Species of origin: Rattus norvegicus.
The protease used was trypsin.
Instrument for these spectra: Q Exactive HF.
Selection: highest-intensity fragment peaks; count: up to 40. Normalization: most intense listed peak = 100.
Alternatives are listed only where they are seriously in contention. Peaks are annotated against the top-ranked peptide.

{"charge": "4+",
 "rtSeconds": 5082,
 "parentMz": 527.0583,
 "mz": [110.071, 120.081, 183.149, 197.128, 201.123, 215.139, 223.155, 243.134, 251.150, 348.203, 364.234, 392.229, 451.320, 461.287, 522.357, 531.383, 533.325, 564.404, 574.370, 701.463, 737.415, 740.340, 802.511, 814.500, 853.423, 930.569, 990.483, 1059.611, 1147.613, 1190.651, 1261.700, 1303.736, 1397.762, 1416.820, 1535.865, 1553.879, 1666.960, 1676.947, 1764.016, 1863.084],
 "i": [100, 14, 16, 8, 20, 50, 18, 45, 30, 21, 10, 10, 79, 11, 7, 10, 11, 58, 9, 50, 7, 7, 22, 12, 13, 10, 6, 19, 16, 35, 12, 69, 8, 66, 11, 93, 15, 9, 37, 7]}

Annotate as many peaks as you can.
- 110.07: imm H
- 1553.88: y10
- 451.32: y1
- 1303.74: y8
- 1416.82: y9
- 564.40: y2
- 701.46: y3
- 215.14: a2
- 243.13: b2
- 1764.02: y12
- 1190.65: y7
- 251.15: int LH
- 802.51: y4
- 348.20: int PLH
- 1059.61: y6
- 223.16: int LH-CO
- 1666.96: y11
- 1535.87: y10-H2O
- 461.29: int PLHL
- 364.23: int LHL
- 930.57: y5
- 574.37: int PLHLL
- 197.13: int VP
- 1863.08: y13

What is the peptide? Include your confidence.
IEVPLHLLMEQTHLK[TMTpro]
Match confidence: firm

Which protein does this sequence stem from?
Heat shock protein 105 kDa (Hsph1, Q66HA8), residues 317 to 331.